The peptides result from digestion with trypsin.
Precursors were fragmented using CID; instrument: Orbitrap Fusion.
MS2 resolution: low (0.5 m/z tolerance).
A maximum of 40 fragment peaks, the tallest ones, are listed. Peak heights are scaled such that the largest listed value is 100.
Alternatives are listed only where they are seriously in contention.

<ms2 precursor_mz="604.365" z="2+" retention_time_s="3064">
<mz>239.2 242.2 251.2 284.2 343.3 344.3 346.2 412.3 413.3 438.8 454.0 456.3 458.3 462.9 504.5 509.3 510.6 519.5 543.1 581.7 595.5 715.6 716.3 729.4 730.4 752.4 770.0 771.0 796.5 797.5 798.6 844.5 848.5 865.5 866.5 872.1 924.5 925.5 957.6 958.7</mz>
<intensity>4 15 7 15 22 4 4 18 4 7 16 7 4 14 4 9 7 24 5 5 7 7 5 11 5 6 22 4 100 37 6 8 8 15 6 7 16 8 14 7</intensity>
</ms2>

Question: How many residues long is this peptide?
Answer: Its length is 11 residues.

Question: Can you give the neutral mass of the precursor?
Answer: Mass (neutral) 1206.715 Da, computed as (m/z − 1.00728) × 2.

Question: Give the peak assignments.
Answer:
- y7, 796.5
- y7 M+1, 797.5
- y9(2+), 519.5
- y3, 343.3
- b4, 412.3
- y8-H2O(2+), 454.0
- y8, 924.5
- b8, 865.5
- b3, 284.2
- y8(2+), 462.9
- b5, 509.3
- b8-NH3, 848.5
- y8 M+1, 925.5
- prec-H2O(2+), 595.5
- y4, 456.3
- b8 M+1, 866.5
- b7, 752.4
- b4 M+1, 413.3

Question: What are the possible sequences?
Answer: GLIQPENIPVK - 0.99

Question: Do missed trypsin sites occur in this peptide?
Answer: Zero missed sites.

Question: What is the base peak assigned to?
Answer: The ion at m/z 796.5 is y7, corresponding to the last 7 residues (PENIPVK), charge 1+.

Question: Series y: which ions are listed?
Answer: y3, y4, y7, y8 and y9.